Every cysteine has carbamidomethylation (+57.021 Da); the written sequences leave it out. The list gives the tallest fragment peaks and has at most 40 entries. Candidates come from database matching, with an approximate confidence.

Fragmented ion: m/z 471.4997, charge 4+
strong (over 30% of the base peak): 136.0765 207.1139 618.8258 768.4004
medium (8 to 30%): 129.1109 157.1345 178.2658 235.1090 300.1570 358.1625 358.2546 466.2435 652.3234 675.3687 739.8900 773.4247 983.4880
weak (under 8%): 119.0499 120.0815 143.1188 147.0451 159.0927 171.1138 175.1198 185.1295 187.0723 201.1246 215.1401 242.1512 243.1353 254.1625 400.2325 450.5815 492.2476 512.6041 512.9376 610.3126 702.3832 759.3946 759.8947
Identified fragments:
- 120.0815: imm F
- 136.0765: imm Y
- 143.1188: IG-CO internal
- 157.1345: AI-CO internal
- 159.0927: imm W
- 171.1138: IG internal
- 175.1198: y1
- 185.1295: AI internal
- 187.0723: GE internal
- 207.1139: a2
- 215.1401: EI-CO internal
- 235.1090: b2
- 242.1512: AIG internal
- 243.1353: EI internal
- 254.1625: PR internal
- 300.1570: IGE internal
- 450.5815: y11(3+)
- 466.2435: y4
- 492.2476: y8(2+)
- 512.6041: y13(3+)
- 512.9376: y13(3+) 13C
- 610.3126: y10-NH3(2+)
- 618.8258: y10(2+)
- 652.3234: y5
- 675.3687: y11(2+)
- 739.8900: y12(2+)
- 759.3946: y13-H2O(2+)
- 759.8947: y13-NH3(2+)
- 768.4004: y13(2+)
- 983.4880: y8
Putative IDs:
#1 YAIGEIPRPPHWSGFR: 0.99
Modified residues: none | Theoretical neutral mass: 1881.9638 Da | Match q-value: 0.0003 | Source protein: Pyridoxine/pyridoxamine 5'-phosphate oxidase (pdxH, Q2KBN4) | Position in protein: 153-168 | Species: Rhizobium etli | Order not fixed by the main ion series: Y1-A2, P7-R8, P9-H11, S13-F15

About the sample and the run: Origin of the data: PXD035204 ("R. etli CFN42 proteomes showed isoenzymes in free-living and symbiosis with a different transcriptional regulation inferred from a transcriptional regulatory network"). The biological source of the sample is Rhizobium etli CFN 42. Experimental condition: strain: CFN42; material: bacteroids from root nodules; setting: symbiosis with Phaseolus vulgaris; time: 18 days post-inoculation. Proteolytic enzyme: trypsin. Spectra were recorded on LTQ using HCD fragmentation.